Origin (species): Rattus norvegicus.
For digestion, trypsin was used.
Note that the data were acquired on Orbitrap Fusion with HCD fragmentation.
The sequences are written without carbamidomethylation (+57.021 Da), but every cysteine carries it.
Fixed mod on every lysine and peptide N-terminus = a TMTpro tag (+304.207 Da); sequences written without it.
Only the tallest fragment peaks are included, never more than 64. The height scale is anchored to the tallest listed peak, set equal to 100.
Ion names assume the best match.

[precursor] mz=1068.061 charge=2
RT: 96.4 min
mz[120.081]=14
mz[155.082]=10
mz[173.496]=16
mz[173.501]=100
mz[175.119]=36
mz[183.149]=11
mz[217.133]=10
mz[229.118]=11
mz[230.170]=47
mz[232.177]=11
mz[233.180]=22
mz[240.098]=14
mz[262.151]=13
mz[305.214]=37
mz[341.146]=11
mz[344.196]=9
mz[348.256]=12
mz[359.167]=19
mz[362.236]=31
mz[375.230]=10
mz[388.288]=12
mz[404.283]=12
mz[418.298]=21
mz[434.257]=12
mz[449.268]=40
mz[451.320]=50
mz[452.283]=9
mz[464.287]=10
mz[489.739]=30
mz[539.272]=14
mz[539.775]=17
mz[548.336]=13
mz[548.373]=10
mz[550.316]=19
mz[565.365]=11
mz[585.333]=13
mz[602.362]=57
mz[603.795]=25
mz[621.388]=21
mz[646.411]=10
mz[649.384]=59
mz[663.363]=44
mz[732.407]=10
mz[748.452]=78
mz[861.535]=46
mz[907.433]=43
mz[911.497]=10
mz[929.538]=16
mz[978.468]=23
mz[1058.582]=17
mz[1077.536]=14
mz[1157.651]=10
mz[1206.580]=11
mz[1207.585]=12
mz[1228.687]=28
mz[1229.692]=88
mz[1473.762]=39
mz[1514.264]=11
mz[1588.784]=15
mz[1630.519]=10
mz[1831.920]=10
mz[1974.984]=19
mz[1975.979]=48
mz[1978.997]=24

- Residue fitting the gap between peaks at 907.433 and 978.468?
  For a gap of 71.035, the match is alanine (A), with residue mass 71.037.

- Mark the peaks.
  175.119: y1; 262.151: y2; 305.214: tag ion; 359.167: y3-NH3; 362.236: b1; 449.268: b2; 548.336: b3; 585.333: y5-NH3; 602.362: y5; 663.363: b4; 907.433: b6; 929.538: y8; 978.468: b7; 1058.582: y9; 1077.536: b8; 1157.651: y10; 1206.580: b9; 1207.585: b9 M+1; 1228.687: y11

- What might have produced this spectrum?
  1. GSVDEDAVEVVELLNSR (prob. 99%)